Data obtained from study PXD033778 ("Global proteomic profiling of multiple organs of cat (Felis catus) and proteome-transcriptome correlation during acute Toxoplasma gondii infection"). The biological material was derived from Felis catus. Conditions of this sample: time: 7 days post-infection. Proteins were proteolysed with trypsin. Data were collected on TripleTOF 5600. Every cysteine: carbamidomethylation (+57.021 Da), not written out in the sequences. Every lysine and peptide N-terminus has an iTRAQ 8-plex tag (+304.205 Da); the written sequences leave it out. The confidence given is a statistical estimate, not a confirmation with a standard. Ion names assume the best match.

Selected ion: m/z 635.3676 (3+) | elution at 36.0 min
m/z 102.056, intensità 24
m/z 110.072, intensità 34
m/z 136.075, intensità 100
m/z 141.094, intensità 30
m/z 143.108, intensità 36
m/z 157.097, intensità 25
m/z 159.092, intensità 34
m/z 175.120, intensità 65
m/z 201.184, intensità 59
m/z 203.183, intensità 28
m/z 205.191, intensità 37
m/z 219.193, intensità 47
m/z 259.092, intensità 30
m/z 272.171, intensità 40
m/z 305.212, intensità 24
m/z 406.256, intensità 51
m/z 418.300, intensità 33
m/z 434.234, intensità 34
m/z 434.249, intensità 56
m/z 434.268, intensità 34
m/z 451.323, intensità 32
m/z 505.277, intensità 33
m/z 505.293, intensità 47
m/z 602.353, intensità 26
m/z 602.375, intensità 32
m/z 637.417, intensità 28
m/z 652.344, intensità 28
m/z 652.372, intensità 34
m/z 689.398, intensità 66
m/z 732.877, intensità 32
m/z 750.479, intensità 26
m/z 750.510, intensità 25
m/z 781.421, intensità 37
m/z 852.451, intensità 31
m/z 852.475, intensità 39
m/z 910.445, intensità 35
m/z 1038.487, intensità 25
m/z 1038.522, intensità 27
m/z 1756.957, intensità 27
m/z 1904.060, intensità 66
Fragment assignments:
y1: 175.120
y2: 272.171
b1: 434.249
b2: 505.293
b3: 652.372
b5: 910.445
b7: 1038.522
y5-NH3: 637.417
y6-NH3: 750.510
a1: 406.256
Imm-E: 102.056
cleaved tag: 305.212
First choice: EAFEEAGVLLLRPR
Estimated confidence: 0.99
Modifications: only the fixed ones; Formula: C79[13C]7H142N23[15N]O24; Error: -1.3 ppm; Bond coverage: 7 of 13; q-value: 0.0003; Protein match: Acyl-coenzyme A diphosphatase NUDT19 (NUDT19, A0ABI7W7I0); Position in protein: 125-138; Taxon: Felis catus; Measured neutral mass: 1903.081 Da; Residues the ladder does not order: A6-G7, V8-R12